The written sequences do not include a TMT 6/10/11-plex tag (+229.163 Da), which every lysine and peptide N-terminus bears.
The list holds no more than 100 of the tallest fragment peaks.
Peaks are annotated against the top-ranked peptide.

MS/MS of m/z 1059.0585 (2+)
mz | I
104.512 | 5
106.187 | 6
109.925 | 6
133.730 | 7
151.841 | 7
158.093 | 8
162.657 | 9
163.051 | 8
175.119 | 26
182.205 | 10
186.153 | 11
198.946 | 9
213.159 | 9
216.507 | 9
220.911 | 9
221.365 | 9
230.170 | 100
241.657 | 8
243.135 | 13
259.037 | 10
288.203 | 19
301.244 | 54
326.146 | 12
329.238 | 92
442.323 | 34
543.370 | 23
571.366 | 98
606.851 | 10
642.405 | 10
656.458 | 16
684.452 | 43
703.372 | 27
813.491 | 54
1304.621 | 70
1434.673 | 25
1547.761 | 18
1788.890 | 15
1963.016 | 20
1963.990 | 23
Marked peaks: 230.17: intact tag, 571.37: b3, 329.24: b1, 1304.62: y11, 301.24: a1, 813.49: b5, 684.45: b4, 442.32: b2, 703.37: y6, 175.12: y1, 543.37: a3, 288.20: y2, 656.46: a4, 1788.89: y15, 243.14: LE internal, 326.15: PNN internal, 158.09: y1-17
Hits:
  VLELEPNNFEATNELR (prob. 0.99)
PTMs: only the fixed ones
Mass error: +1.0 ppm
Intensity explained: 75%
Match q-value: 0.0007
Protein's organism: Canis lupus

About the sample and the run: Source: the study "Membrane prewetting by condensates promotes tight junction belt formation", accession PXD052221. Biological source: Canis lupus familiaris. Conditions of this sample: strain: MDCK-II. Protease: trypsin. Mass spectrometer used: Orbitrap Fusion Lumos.